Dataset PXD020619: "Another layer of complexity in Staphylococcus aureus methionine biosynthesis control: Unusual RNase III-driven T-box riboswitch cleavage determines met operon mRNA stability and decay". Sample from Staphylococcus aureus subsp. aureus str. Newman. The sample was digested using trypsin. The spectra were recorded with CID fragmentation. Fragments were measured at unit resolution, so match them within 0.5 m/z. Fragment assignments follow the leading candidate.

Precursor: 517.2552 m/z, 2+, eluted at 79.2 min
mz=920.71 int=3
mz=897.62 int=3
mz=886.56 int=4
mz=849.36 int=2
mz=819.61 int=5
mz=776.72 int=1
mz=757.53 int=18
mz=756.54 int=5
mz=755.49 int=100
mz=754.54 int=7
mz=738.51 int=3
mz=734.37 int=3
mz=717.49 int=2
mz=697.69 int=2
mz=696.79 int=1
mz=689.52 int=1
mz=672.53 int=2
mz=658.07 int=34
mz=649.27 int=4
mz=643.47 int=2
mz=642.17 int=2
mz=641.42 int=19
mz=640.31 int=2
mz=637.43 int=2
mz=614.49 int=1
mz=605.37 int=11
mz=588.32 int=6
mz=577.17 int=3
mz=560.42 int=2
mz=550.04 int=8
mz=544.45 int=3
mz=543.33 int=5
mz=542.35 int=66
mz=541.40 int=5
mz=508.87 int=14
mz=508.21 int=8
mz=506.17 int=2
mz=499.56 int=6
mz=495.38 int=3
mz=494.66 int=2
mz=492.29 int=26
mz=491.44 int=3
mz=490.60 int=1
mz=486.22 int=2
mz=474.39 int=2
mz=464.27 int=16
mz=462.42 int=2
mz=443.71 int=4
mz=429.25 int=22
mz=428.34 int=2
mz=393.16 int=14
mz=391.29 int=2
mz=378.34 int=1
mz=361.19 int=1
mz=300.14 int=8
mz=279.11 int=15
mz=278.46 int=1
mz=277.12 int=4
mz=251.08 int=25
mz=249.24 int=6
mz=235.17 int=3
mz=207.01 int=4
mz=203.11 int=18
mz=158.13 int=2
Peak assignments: 300.14 y_2; 429.25 y_3; 542.35 y_4; 641.42 y_5; 755.49 y_6; 886.56 y_7; 279.11 b_2; 393.16 b_3; 492.29 b_4; 605.37 b_5; 734.37 b_6; 738.51 y_6-NH3; 588.32 b_5-NH3; 717.49 b_6-NH3; 251.08 a_2; 464.27 a_4; 508.21 p-H2O^2+; 543.33 y_4 M+1; 756.54 y_6 M+1
Candidate: FMNVLEDR[Label:13C(6)15N(4)]
Posterior probability: 0.99
Could also be: nothing close
Modified residues: a heavy SILAC label on R8
Intensity explained: 64%
Bond coverage: 6 of 7
Organism: Staphylococcus aureus
Precursor neutral mass: 1032.496 Da